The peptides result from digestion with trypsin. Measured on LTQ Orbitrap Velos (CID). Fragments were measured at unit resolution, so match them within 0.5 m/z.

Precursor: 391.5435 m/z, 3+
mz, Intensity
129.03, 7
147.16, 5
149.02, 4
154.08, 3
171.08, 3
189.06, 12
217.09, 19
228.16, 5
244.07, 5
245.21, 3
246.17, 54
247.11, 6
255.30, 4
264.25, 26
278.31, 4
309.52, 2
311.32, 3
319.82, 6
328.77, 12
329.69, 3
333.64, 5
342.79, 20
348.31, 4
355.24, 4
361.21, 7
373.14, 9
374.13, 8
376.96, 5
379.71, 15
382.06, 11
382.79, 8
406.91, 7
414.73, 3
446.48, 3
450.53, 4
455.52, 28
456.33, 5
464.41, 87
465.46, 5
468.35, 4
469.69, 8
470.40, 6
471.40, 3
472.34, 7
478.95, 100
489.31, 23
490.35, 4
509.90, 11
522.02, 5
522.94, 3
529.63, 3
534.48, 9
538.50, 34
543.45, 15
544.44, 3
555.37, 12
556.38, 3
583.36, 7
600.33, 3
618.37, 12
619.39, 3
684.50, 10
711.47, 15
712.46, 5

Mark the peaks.
147.16 (y1) | 189.06 (a2) | 217.09 (b2) | 246.17 (y2) | 342.79 (b6(2+)) | 361.21 (y3) | 414.73 (y7(2+)) | 464.41 (b8(2+)) | 478.95 (y8(2+)) | 489.31 (y4) | 490.35 (y4 iso1) | 534.48 (y9-H2O(2+)) | 543.45 (y9(2+)) | 555.37 (b5) | 556.38 (b5 iso1) | 618.37 (y5) | 619.39 (y5 iso1) | 684.50 (b6)

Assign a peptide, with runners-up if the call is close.
SEKPIEQDVK, 99%

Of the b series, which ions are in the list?
b2, b5, b6 and b8.

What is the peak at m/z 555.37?
m/z 555.37 = b5; the first 5 residues (SEKPI), charge 1+.

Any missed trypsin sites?
No, none.